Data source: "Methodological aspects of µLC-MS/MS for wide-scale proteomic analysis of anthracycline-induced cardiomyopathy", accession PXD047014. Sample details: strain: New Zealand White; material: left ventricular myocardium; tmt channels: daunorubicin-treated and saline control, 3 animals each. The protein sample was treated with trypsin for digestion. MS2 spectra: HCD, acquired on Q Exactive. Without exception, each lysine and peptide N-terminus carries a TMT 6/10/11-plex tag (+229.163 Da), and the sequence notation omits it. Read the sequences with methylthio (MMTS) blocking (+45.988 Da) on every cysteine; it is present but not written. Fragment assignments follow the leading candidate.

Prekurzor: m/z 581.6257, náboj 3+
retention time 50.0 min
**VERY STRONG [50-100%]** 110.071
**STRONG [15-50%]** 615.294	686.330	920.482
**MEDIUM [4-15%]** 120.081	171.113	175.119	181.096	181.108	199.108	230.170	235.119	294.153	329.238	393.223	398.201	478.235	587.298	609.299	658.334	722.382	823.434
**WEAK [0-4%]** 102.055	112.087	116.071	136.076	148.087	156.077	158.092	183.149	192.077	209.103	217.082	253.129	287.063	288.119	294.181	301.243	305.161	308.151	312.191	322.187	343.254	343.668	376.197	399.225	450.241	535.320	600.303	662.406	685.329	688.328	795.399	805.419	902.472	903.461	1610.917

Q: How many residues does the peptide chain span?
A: Peptide length = 13 residues.

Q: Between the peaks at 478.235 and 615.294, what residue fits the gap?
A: Here the gap is 137.059, a match for histidine (H) with its residue mass of 137.059.

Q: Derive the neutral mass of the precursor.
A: 1741.855 Da = 3 × (m/z − 1.00728).

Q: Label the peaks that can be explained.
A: 175.12 [y1], 322.19 [y2], 393.22 [y3], 609.30 [y5], 722.38 [y6], 823.43 [y7], 920.48 [y8], 329.24 [b1], 478.24 [b2], 615.29 [b3], 308.15 [b3++], 686.33 [b4], 343.67 [b4++], 158.09 [y1-NH3], 305.16 [y2-NH3], 376.20 [y3-NH3], 805.42 [y7-H2O], 902.47 [y8-H2O], 903.46 [y8-NH3], 301.24 [a1], 450.24 [a2], 587.30 [a3], 658.33 [a4], 171.11 [internal PT-CO], 181.10 [internal PT-H2O], 181.11 [internal HA-CO], 199.11 [internal PT], 209.10 [internal HA], 217.08 [internal SE], 235.12 [internal HP], 287.06 [internal CH], 288.12 [internal SEA], 294.18 [internal PTL-H2O], 312.19 [internal PTL], 399.23 [internal PTLS], 102.06 [immonium E], 110.07 [immonium H], 112.09 [immonium R-NH3], 120.08 [immonium F], 230.17 [cleaved tag]

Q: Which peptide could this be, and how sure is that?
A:
#1 VCHAHPTLSEAFR, probability 99%

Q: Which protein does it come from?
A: Dihydrolipoyl dehydrogenase (G1T7V5), residues 470 to 482; number of other genes with the same peptide: 2.

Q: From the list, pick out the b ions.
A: b1, b2, b3 and b4.

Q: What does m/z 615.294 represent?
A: m/z 615.294 corresponds to b3, i.e. the first 3 residues (VCH), charge 1+.

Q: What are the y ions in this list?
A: y1, y2, y3, y5, y6, y7 and y8.